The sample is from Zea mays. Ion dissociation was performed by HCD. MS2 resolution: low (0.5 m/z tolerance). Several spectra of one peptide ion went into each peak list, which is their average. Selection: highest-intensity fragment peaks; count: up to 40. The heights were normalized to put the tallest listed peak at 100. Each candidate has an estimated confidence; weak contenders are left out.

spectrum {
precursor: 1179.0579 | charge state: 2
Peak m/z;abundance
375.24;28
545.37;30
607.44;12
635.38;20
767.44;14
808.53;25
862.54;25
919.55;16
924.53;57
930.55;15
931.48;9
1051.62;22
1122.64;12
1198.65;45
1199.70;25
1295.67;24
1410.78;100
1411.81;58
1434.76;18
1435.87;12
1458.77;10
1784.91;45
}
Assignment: PQSPYPNYPDFKPPSSPSPSAP
Confidence: possible, 60%
Interpreted peaks:
m/z 1051.62: y11
m/z 1198.65: y12
m/z 1410.78: y14
m/z 1784.91: y17
m/z 1434.76: b12
m/z 808.53: y9-H2O
m/z 1295.67: y13-H2O
m/z 767.44: b7-NH3
m/z 930.55: b8-NH3
m/z 545.37: a5
m/z 919.55: a8
m/z 931.48: b8-NH3 isotope
m/z 1199.70: y12 isotope
m/z 1411.81: y14 isotope
m/z 1435.87: b12 isotope